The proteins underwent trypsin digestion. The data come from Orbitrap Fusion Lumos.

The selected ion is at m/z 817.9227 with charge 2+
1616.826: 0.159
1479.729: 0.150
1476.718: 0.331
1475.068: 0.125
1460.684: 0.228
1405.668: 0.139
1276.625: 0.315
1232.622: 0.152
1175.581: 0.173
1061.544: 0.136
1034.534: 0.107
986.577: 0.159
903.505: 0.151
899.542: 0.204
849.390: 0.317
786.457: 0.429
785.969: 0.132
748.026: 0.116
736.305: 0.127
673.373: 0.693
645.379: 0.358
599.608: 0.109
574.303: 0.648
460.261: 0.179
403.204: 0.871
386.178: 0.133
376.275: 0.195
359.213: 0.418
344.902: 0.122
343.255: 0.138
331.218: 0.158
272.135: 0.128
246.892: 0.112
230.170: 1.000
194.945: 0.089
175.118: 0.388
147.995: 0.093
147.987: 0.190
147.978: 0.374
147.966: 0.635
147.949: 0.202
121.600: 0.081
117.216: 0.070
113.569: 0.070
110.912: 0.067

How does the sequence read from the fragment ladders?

Given a precursor m/z of 817.9227 and a charge of 2+, the neutral mass equals 1633.831 Da.

y ladder, starting at 19.018 for water plus a proton, read from the C-terminus:
y1 175.118: +156.100 = R
y3 403.204: +228.086 = tentatively M + P, or N + N, order unknown
y ion 736.305: +333.101 = tentatively M(+15.99) + W, order unknown
y ion 849.390: +113.085 = L/I
y ion 1061.544: +212.154 = tentatively L/I + V, order unknown
y ion 1175.581: +114.037 = N
y ion 1276.625: +101.044 = T
Remainder from the last y ion to MH+: 358.21 = E with the terminal +229.16

b series, N-terminal residue first, counted from a proton (1.007):
b1 359.213: +358.206 = E with the terminal +229.16
b2 460.261: +101.048 = T
b3 574.303: +114.042 = N
b4 673.373: +99.070 = V
b5 786.457: +113.084 = L/I
b6 899.542: +113.085 = L/I
b7 986.577: +87.035 = S

Joining the ladders at b 986.577 and y 403.204: 246.06 = tentatively D + M, order unknown

Combined: [TMT6plex]-ETNVLLS[gap 246.06][gap 228.086]R. These steps give only the mass of each gap. Each L may be isoleucine.

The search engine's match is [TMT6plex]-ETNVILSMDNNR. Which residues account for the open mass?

MD accounts for the 246.06 gap (calc. 246.067).
NN accounts for the 228.086 gap (calc. 228.086).
Whole peptide: calculated 1633.830 Da, measured 1633.831.

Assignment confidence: 0.99
Fragment assignments: 175.118: y(1), 230.170: whole tag, 272.135: y(2)-NH3, 331.218: a(1), 359.213: b(1), 386.178: y(3)-NH3, 403.204: y(3), 460.261: b(2), 574.303: b(3), 645.379: a(4), 673.373: b(4), 736.305: y(6), 786.457: b(5), 849.390: y(7), 899.542: b(6), 986.577: b(7), 1061.544: y(9), 1175.581: y(10), 1276.625: y(11)